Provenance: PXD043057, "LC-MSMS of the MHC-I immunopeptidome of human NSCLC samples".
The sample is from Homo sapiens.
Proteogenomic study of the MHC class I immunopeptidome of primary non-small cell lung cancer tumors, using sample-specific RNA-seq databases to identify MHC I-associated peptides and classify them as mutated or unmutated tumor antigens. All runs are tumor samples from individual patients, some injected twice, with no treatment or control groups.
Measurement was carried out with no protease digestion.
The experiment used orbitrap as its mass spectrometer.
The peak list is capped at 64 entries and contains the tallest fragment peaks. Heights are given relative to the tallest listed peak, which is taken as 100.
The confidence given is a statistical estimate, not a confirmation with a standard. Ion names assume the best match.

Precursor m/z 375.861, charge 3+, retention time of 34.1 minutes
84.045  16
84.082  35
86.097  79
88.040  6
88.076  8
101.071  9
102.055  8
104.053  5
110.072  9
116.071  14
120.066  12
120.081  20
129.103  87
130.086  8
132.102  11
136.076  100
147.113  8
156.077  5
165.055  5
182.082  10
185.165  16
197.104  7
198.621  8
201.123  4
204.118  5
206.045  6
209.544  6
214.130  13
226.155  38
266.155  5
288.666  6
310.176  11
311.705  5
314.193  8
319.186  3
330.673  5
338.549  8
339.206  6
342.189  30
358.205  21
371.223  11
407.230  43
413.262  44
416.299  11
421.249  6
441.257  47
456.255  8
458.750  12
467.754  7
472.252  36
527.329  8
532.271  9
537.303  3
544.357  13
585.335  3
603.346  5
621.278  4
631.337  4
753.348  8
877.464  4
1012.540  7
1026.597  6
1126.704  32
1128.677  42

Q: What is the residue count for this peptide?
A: Its length is 9 residues.

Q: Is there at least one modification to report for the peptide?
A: Modifications to report: none.

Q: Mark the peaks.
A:
mz,ion
182.08,y1
310.18,y2
407.23,y3
204.12,y3²⁺
214.13,b2
342.19,b3
441.26,b4
197.10,b2-NH3
314.19,a3
413.26,a4
84.05,immonium Q-NH3
84.08,immonium K-NH3
88.04,immonium D
101.07,immonium Q
136.08,immonium Y

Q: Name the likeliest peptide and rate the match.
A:
#1 GRQVYDPKY [0.99]